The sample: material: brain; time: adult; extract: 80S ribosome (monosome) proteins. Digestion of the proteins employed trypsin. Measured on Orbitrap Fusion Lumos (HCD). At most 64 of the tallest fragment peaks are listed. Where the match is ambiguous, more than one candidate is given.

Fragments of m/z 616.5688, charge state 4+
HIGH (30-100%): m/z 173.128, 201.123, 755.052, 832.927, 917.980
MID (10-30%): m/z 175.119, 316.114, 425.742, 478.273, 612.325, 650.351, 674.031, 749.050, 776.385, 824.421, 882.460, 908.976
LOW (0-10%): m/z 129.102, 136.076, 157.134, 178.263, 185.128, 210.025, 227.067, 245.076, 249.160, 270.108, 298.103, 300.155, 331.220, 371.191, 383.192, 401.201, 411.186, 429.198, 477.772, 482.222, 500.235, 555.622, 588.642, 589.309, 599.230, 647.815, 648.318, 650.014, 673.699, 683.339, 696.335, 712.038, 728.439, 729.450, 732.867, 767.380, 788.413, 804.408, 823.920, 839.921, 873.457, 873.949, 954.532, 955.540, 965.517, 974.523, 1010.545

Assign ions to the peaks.
* 175.12 = y(1)
* 331.22 = y(2)
* 425.74 = y(6) 2+
* 647.82 = y(10) 2+
* 683.34 = y(11) 2+
* 732.87 = y(12) 2+
* 776.39 = y(13) 2+
* 832.93 = y(14) 2+
* 555.62 = y(14) 3+
* 882.46 = y(15) 2+
* 588.64 = y(15) 3+
* 917.98 = y(16) 2+
* 612.33 = y(16) 3+
* 974.52 = y(17) 2+
* 650.01 = y(17) 3+
* 673.70 = y(18) 3+
* 712.04 = y(19) 3+
* 755.05 = y(20) 3+
* 201.12 = b(2)
* 767.38 = y(13)-H2O 2+
* 823.92 = y(14)-H2O 2+
* 824.42 = y(14)-NH3 2+
* 873.46 = y(15)-H2O 2+
* 873.95 = y(15)-NH3 2+
* 908.98 = y(16)-H2O 2+
* 173.13 = a(2)
* 157.13 = internal AI-CO
* 185.13 = internal AI
* 227.07 = internal ED-H2O
* 245.08 = internal ED
* 298.10 = internal EDA-H2O
* 300.16 = internal DAI
* 316.11 = internal EDA
* 371.19 = internal DAIA
* 429.20 = internal EDAI
* 648.32 = y(10) 2+ iso1
* 650.35 = y(17) 3+ iso1
* 674.03 = y(18) 3+ iso1

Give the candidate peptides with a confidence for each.
TVEDAIAVLSVAEEADRHPERR
Assignment confidence: confident

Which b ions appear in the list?
b2.